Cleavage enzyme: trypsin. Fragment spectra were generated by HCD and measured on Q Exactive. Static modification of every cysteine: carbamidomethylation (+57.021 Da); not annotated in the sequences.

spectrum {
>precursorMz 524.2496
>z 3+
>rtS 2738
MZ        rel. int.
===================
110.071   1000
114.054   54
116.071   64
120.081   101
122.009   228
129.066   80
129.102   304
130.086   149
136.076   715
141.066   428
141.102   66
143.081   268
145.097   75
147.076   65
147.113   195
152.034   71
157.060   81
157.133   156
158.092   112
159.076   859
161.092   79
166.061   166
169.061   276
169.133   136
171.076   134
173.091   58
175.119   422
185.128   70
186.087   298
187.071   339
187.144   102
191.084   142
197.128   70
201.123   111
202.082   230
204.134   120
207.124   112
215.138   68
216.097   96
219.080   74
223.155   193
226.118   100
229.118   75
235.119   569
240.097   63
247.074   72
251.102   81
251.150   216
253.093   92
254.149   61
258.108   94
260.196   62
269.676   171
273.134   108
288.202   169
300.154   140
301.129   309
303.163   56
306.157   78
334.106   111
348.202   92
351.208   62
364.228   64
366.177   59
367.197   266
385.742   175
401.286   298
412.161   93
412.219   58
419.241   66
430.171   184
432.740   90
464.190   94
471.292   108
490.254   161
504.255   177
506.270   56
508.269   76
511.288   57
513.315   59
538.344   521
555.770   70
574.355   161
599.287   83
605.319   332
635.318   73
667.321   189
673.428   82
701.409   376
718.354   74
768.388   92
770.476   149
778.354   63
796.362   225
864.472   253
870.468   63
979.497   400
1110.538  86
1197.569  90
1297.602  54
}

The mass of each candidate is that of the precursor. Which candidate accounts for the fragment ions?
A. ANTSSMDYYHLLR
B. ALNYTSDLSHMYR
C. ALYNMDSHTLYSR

A
Matched b and y ions: 16 for A, 3 for B and 2 for C.

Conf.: almost certain
Peak identities: 110.071 [immonium H], 136.076 [immonium Y], 158.092 [a2], 169.061 [b2-NH3], 175.119 [y1], 186.087 [b2], 269.676 [y4^2], 288.202 [y2], 334.106 [SMD internal], 351.208 [y5^2], 401.286 [y3], 432.740 [y6^2], 464.190 [YYH internal], 490.254 [y7^2], 538.344 [y4], 555.770 [y8^2], 599.287 [y9^2], 701.409 [y5], 864.472 [y6], 979.497 [y7], 1110.538 [y8], 1197.569 [y9]